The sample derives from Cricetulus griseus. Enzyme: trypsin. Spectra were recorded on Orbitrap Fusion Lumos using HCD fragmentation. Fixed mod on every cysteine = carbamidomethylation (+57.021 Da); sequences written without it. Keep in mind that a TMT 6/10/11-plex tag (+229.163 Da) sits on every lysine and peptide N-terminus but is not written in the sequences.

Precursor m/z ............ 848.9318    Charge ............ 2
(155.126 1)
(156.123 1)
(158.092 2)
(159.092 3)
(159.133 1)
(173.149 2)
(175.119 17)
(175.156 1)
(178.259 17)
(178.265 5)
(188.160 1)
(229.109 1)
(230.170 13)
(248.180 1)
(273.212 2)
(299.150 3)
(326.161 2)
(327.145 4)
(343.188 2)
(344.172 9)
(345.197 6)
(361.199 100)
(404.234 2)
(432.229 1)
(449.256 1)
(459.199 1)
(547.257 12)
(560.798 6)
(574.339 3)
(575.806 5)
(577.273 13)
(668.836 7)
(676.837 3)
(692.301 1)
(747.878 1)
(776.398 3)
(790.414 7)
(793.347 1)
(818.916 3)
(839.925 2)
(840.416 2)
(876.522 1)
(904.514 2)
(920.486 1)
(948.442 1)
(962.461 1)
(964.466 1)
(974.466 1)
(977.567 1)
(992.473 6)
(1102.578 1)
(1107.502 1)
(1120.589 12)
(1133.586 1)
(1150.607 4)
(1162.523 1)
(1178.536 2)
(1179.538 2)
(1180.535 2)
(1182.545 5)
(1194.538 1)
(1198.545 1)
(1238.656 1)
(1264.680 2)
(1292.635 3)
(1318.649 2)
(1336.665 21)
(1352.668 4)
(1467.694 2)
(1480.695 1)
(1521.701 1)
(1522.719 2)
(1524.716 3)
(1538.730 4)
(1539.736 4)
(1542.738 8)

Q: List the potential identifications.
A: DSDKTDTDWR
Match confidence: 99%
Lower-ranked matches: none found

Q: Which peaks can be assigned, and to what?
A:
mz,ion
175.12,y1
361.20,y2
577.27,y4
692.30,y5
793.35,y6
1150.61,y7
575.81,y7++
1352.67,y9
676.84,y9++
345.20,b1
432.23,b2
547.26,b3
904.51,b4
1120.59,b6
560.80,b6++
1336.67,b8
668.84,b8++
158.09,y1-NH3
343.19,y2-H2O
344.17,y2-NH3
459.20,y3-NH3
1133.59,y7-NH3
1102.58,b6-H2O
1318.65,b8-H2O
404.23,a2
876.52,a4
839.93,precursor-H2O++
840.42,precursor-NH3++
574.34,internal DKT
159.09,immonium W
230.17,tag ion

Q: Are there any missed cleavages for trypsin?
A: After K4; 1 in total.

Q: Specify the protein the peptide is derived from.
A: Eukaryotic translation initiation factor 4B (Eif4b, G3IH96), residues 191 to 200 (other genes whose proteins hold it: 2).

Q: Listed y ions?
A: y1, y2, y4, y5, y6, y7 and y9.

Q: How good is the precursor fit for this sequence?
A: By calculation the m/z is 848.9308, which means an error of +1.2 ppm.